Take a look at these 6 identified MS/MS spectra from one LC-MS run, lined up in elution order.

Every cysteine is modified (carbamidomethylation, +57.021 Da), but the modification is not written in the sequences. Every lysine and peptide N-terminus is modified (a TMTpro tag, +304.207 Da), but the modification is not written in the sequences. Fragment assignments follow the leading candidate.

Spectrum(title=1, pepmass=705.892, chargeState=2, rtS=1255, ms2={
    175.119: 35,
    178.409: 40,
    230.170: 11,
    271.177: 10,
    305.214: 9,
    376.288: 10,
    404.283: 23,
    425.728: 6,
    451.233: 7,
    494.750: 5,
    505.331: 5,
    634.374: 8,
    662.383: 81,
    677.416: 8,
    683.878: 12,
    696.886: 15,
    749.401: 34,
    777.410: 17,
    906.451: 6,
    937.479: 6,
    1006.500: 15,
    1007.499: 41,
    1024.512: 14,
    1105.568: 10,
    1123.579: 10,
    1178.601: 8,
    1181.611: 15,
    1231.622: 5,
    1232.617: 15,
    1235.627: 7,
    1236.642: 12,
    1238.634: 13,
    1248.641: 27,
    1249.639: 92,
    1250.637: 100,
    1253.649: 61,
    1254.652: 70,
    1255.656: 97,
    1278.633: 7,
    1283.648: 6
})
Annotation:
175.119	y1
271.177	y2-NH3
305.214	cleaved tag
376.288	a1
404.283	b1
505.331	b2
634.374	b3
662.383	y6
696.886	precursor-H2O++
749.401	b4
777.410	y7
906.451	y8
937.479	b6
1006.500	b7-H2O
1007.499	y9
1024.512	b7
1105.568	b8-H2O
1123.579	b8
Call: VTEDTSSVLR (99%)
Modified residues: only the fixed ones | Precursor neutral mass: 1409.769 Da

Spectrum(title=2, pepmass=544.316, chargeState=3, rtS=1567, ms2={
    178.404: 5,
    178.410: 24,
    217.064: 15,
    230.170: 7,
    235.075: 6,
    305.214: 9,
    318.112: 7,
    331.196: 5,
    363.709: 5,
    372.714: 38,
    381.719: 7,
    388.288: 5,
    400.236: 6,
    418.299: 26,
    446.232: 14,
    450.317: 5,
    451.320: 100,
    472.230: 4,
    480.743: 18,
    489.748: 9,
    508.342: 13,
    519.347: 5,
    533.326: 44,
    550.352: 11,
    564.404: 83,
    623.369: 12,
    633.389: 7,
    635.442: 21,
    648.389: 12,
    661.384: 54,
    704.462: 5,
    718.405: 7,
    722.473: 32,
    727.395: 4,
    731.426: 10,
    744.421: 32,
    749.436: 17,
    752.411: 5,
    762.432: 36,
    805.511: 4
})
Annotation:
217.064	M[+15.9949]S-H2O internal
235.075	M[+15.9949]S internal
305.214	cleaved tag
418.299	b1
451.320	y1
533.326	b2
564.404	y2
633.389	a3
635.442	y3
661.384	b3
704.462	y4-H2O
722.473	y4
744.421	b4-H2O
762.432	b4
805.511	y5-CH4SO
Call: LDQTM[+15.9949]SALK (99%)
Modified residues: oxidation on M5 | Precursor neutral mass: 1629.926 Da

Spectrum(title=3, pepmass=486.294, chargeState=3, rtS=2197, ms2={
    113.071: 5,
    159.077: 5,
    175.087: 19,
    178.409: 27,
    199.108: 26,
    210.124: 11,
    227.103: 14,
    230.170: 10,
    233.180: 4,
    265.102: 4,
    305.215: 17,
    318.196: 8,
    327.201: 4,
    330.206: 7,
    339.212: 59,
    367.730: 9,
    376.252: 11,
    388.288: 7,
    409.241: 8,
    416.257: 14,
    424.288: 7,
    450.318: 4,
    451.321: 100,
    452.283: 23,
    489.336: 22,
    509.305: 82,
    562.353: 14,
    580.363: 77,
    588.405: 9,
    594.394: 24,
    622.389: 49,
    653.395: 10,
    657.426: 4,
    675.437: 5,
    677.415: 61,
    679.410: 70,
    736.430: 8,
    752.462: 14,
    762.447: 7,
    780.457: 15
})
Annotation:
159.077	GT internal
199.108	TP internal
227.103	PE internal
305.215	cleaved tag
330.206	y3-H2O++
339.212	y3++
409.241	y5-H2O++
424.288	a1
451.321	y1
452.283	b1
509.305	b2
562.353	y2-H2O
580.363	y2
594.394	a3
622.389	b3
677.415	y3
679.410	b4
752.462	a5
762.447	b5-H2O
780.457	b5
Call: FGLGTPEK (99%)
Modified residues: only the fixed ones | Precursor neutral mass: 1455.860 Da

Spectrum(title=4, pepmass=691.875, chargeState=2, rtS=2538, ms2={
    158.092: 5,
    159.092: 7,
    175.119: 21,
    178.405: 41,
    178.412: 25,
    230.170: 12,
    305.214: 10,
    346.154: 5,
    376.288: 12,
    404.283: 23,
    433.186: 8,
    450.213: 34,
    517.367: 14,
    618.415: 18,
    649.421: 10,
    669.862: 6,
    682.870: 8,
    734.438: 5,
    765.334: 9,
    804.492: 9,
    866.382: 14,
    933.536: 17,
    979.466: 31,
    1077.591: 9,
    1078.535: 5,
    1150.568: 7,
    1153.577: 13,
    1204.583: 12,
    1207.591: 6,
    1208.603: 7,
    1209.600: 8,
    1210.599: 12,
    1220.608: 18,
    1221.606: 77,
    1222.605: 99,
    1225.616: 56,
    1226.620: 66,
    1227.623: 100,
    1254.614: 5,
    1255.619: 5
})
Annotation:
158.092	y1-NH3
159.092	immonium W
175.119	y1
305.214	cleaved tag
346.154	y3-NH3
376.288	a1
404.283	b1
433.186	y4-NH3
450.213	y4
517.367	b2
618.415	b3
682.870	precursor-H2O++
765.334	y6
804.492	b4
866.382	y7
933.536	b5
979.466	y8
1077.591	b7
Call: VLTWESGMR (99%)
Modified residues: only the fixed ones | Precursor neutral mass: 1381.735 Da

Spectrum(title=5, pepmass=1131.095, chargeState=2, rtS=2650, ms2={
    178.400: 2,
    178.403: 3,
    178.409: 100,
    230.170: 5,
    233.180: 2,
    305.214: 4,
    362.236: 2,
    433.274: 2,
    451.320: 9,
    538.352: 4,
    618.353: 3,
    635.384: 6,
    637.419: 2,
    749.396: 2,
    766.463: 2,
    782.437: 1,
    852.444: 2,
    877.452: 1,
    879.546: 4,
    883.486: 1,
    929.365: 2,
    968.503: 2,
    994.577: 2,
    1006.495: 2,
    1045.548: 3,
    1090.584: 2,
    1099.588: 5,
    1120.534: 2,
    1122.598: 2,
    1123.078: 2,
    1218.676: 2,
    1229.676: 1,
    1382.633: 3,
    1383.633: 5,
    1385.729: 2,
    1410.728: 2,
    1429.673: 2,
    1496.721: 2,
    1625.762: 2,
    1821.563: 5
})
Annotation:
305.214	cleaved tag
362.236	b1
451.320	y1
538.352	y2
618.353	b3
637.419	y3
749.396	b4
766.463	y4
877.452	b5
879.546	y5
994.577	y6
1006.495	b6
1120.534	b7
1382.633	b9
Call: GQQMQENFDIEVSK (99%)
Modified residues: only the fixed ones | Precursor neutral mass: 2260.175 Da

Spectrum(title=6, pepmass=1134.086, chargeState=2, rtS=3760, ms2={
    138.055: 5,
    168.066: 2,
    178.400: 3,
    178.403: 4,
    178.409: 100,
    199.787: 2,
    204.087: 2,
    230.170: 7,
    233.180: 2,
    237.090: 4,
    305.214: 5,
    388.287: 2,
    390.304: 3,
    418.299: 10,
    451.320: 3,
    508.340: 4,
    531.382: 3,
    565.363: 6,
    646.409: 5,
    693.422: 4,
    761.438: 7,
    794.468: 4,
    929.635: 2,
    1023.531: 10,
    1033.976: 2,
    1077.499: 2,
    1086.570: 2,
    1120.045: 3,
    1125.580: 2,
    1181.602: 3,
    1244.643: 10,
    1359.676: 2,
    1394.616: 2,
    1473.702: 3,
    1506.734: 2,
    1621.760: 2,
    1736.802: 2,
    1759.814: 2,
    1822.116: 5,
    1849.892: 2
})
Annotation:
305.214	cleaved tag
390.304	a1
418.299	b1
451.320	y1
508.340	y2
531.382	b2
565.363	y3
646.409	b3
693.422	y4
761.438	b4
794.468	y5
1023.531	b6
1086.570	y7
1125.580	precursor-NH3++
1181.602	b8
1244.643	y9
1359.676	y10
1473.702	b10
1506.734	y11
1621.760	y12
1736.802	y13
1849.892	y14
Call: LLDDFDGTYETQGGK (99%)
Modified residues: only the fixed ones | Precursor neutral mass: 2266.157 Da

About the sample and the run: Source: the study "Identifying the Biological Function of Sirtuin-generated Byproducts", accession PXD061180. Origin (species): Homo sapiens. Digestion: trypsin. Spectra were recorded on Orbitrap Fusion Lumos using HCD fragmentation.